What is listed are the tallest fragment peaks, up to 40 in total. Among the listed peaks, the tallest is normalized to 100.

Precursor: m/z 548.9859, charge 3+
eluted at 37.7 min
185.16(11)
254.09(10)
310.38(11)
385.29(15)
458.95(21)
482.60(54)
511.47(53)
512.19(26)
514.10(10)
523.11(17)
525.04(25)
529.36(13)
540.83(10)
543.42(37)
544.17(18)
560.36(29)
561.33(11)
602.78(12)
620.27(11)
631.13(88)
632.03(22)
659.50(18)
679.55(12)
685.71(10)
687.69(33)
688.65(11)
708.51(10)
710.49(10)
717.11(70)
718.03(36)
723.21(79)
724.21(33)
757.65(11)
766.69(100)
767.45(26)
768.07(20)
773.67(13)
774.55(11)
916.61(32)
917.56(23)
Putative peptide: ISAISEKPLSPHPIR
Conf.: 99%
Other possibilities: none close
Mods: none | Elemental formula: C74H125N21O21 | Calculated mass: 1643.9359 Da | Precursor error: -0.0 ppm | Bond coverage: 7 of 14 | From protein: Protein moonraker (KIAA0753, Q2KHM9) | Taxon: Homo sapiens | Neutral mass: 1643.936 Da
Peak identities:
| m/z | ion |
|---|---|
| 766.69 | y14²⁺ |
| 631.13 | y11²⁺ or b12²⁺ |
| 723.21 | y13²⁺ |
| 482.60 | y13³⁺ |
| 511.47 | y14³⁺ |
| 543.42 | prec-H2O³⁺ |
| 687.69 | y12²⁺ |
| 916.61 | y8 |
| 917.56 | y8 13C |
| 458.95 | y8²⁺ or y12³⁺ |
| 523.11 | y9²⁺ |
| 385.29 | y3 or b4 |
| 679.55 | b13²⁺ |
| 757.65 | y14-H2O²⁺ |
| 310.38 | y5²⁺ |
| 254.09 | b3-H2O |
| 514.10 | b10²⁺ or y9-H2O²⁺ |

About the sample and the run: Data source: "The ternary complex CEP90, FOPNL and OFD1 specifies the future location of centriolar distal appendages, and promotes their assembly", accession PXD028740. The sample comes from Homo sapiens. Conditions of this sample: strain: HEK293 Flp-In T-REx; material: centrosome-nucleus complexes; extract: streptavidin pull-down (BioID). The enzyme used for digestion was trypsin. Instrument: Orbitrap Fusion (fragmentation by CID). Fragment masses are of low resolution, good to about 0.5 m/z.